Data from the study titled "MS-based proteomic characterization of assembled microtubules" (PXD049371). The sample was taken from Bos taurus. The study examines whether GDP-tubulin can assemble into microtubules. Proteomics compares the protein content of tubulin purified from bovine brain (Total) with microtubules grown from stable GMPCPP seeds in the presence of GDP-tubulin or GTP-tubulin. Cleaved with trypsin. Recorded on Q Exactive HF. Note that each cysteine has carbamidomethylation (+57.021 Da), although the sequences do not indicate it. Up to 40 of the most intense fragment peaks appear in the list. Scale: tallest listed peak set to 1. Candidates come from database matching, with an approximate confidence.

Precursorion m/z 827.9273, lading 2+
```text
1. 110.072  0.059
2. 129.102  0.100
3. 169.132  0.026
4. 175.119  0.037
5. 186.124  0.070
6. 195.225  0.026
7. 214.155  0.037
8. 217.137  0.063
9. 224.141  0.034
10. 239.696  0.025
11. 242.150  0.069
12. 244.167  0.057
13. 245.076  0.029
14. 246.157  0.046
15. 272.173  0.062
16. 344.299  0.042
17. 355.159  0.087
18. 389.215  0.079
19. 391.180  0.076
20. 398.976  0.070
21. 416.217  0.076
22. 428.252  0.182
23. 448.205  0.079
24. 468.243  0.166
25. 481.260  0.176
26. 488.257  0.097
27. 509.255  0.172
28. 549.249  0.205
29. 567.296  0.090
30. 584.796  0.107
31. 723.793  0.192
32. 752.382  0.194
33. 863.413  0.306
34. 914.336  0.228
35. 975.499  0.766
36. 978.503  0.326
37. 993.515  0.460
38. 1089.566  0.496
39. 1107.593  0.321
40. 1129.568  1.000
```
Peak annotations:
391.180  y3 +KED
448.205  y4 +G
549.249  y5 +T
1129.568  y10
242.150  b2 +QL
389.215  b3 +F
752.382  b6 +HPE
993.515  b8 +QL
245.076  y2-H2O
224.141  b2-H2O
509.255  b4-NH3
863.413  b7-NH3
975.499  b8-H2O
488.257  b8-H2O++
1089.566  b9-NH3
214.155  a2
186.124  GK internal
355.159  PEQ internal
468.243  PEQL internal
110.072  Imm-H
Candidates, best first:
1. QLFHPEQLITGKED (very high)
Formula: C74H115N19O24; Calculated mass: 1653.8362 Da; Mass error: +2.3 ppm; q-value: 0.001; Observed mass: 1653.840 Da; Order not shown by the fragments: Q1-L2, P5-E6, Q7-L8, K12-D14